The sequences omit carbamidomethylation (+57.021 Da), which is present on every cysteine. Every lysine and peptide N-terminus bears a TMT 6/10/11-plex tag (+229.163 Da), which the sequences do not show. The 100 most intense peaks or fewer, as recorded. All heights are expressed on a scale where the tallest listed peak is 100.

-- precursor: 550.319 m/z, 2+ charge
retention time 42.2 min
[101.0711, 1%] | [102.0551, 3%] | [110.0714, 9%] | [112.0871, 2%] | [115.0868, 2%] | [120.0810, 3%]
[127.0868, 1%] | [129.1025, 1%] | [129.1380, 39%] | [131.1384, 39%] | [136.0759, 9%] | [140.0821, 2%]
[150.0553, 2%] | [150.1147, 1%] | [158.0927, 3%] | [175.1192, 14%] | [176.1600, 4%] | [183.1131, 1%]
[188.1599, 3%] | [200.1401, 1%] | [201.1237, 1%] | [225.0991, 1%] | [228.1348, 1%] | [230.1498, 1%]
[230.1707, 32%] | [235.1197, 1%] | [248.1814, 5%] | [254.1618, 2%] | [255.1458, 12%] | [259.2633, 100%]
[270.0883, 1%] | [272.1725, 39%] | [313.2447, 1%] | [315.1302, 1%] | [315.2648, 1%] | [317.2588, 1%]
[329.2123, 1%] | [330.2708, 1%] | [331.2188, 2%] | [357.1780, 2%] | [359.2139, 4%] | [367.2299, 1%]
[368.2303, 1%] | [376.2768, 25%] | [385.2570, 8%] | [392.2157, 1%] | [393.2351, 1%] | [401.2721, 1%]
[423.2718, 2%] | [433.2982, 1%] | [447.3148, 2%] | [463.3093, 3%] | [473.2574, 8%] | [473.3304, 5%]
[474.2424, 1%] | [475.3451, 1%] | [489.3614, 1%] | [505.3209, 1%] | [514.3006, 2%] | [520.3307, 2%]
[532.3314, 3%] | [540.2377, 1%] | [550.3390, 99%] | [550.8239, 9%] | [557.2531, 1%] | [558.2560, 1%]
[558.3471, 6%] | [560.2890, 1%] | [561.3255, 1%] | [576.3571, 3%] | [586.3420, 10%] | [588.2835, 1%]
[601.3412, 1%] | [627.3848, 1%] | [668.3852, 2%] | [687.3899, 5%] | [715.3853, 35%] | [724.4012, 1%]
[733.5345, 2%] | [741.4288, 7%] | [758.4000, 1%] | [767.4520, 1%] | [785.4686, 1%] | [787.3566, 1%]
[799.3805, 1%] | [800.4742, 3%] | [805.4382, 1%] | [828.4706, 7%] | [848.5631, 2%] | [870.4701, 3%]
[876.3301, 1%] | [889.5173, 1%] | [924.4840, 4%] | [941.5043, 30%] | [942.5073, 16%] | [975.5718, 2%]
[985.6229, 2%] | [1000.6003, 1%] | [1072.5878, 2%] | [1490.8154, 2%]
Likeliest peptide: ENIEIPR
Assignment confidence: confident, 99%
Alternative assignments: none close
Molecular formula: C45[13C]4H83N12[15N]O15
Share of listed intensity explained: 41%
Bond coverage: 6 of 6
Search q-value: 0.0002
Annotation: y_1+ 175.1192 | y_2+ 272.1725 | y_3+ 385.2570 | y_4+ 514.3006 | y_5+ 627.3848 | y_6+ 741.4288 | b_1+ 359.2139 | b_2+ 473.2574 | b_3+ 586.3420 | b_4+ 715.3853 | b_5+ 828.4706 | y_1-NH3+ 158.0927 | y_2-H2O+ 254.1618 | y_2-NH3+ 255.1458 | y_6-NH3+ 724.4012 | a_1+ 331.2188 | a_3+ 558.3471 | a_4+ 687.3899 | a_5+ 800.4742 | internal NIE 357.1780 | imm E 102.0551 | imm R-NH3 112.0871 | intact tag 230.1707 | reporter 129.1380 | reporter 131.1384

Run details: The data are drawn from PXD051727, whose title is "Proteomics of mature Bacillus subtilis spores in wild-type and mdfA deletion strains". The biological source of the sample is Bacillus subtilis PY79. The sample: strain: PY79; material: mature spores; extract: high pH reversed-phase peptide fraction; fraction: 2. Cleavage enzyme: trypsin. The peptides were measured on Orbitrap Fusion.